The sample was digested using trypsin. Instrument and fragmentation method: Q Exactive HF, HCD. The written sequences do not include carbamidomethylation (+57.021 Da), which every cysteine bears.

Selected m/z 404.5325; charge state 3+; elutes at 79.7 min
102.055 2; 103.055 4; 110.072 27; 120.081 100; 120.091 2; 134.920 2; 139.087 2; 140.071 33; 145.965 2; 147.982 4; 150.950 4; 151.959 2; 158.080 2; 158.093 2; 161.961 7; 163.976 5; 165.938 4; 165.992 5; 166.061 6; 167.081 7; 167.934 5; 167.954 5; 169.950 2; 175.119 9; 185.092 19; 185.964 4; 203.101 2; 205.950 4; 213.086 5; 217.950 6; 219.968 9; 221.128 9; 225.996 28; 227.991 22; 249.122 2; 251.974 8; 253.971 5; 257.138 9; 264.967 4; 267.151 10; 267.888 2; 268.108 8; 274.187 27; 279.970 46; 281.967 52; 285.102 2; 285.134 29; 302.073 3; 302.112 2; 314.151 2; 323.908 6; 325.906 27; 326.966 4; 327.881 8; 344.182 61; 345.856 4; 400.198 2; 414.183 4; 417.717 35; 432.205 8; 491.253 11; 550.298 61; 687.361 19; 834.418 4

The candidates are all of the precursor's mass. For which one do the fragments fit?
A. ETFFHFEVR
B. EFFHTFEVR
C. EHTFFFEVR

A fits best. Matched b and y fragment ions: 8 for A, 3 for B and 3 for C.

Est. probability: 99%
Ions assigned: immonium F (120.081), y4 (550.298), y5 2+ (344.182), y6 2+ (417.717), internal FH (285.134), immonium H (110.072), y2 (274.187), y5 (687.361), y7 2+ (491.253), internal TF-CO (221.128), internal FH-CO (257.138), y1 (175.119), internal FFH (432.205), b2-H2O (213.086), y6 (834.418), a1 (102.055), internal TF (249.122), a2 (203.101), y1-NH3 (158.093)